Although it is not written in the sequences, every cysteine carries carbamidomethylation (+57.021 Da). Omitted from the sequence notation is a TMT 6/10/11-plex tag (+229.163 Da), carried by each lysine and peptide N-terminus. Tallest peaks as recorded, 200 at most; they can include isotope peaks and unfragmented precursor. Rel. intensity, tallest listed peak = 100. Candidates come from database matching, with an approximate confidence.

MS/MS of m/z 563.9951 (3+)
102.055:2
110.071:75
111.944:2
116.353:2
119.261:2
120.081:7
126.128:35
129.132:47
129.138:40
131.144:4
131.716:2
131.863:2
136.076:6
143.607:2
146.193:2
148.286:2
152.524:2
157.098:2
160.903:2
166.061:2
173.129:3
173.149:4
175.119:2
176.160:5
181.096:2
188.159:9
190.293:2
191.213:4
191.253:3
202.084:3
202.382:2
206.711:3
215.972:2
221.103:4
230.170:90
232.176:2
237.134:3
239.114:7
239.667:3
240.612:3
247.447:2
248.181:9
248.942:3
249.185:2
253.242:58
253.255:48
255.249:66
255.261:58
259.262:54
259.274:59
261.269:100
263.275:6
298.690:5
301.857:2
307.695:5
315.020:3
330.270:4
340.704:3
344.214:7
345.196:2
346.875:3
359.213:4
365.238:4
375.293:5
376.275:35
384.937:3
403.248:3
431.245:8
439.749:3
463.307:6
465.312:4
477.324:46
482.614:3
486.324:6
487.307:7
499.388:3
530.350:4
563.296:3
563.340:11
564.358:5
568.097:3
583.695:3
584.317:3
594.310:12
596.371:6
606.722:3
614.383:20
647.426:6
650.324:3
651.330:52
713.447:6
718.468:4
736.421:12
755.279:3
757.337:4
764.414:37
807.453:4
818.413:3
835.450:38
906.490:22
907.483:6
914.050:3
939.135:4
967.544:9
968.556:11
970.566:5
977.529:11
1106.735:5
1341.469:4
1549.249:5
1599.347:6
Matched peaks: [(376.275, "y1"), (477.324, "y2"), (614.383, "y3"), (307.695, "y3 2+"), (713.447, "y4"), (344.214, "b1"), (431.245, "b2"), (594.310, "b3"), (651.330, "b4"), (764.414, "b5"), (835.450, "b6"), (906.490, "b7"), (977.529, "b8"), (596.371, "y3-H2O"), (298.690, "y3-H2O 2+"), (403.248, "a2"), (736.421, "a5"), (807.453, "a6"), (110.071, "immonium H"), (136.076, "immonium Y"), (230.170, "tag ion"), (126.128, "tag reporter"), (129.132, "tag reporter"), (129.138, "tag reporter"), (131.144, "tag reporter")]
Assignment: NSYGLAAAVHTK (confident)
Mods: only the fixed ones
Molecular formula: C70[13C]8H126N18[15N]2O21
Monoisotopic mass: 1688.9615 Da
Source protein: aldehyde dehydrogenase (NAD(+)) (MGAL_10B044664, A0A8B6CHV9)
Residues: 281-292
Neutral mass: 1688.963 Da
Residues whose order the peaks leave open: none

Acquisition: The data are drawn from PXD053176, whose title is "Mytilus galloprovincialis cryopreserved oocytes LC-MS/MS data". The origin of the sample is Mytilus galloprovincialis. The study tests how two cryoprotectants, dimethyl sulfoxide and ethylene glycol, affect Mediterranean mussel oocytes, either alone with flash freezing or followed by monitored slow freezing, against seawater controls. Oocytes from four females were split into five treatments. The 20 samples were TMT-labelled and pooled, so each run holds a mix of conditions. Sample conditions: material: oocytes; multiplexed conditions: seawater control, DMSO 1.5 M, ethylene glycol 1.5 M, each cryoprotectant with flash freezing or monitored slow freezing; fraction: 6. Peptides were produced with trypsin as the protease. MS used: LTQ Orbitrap Elite.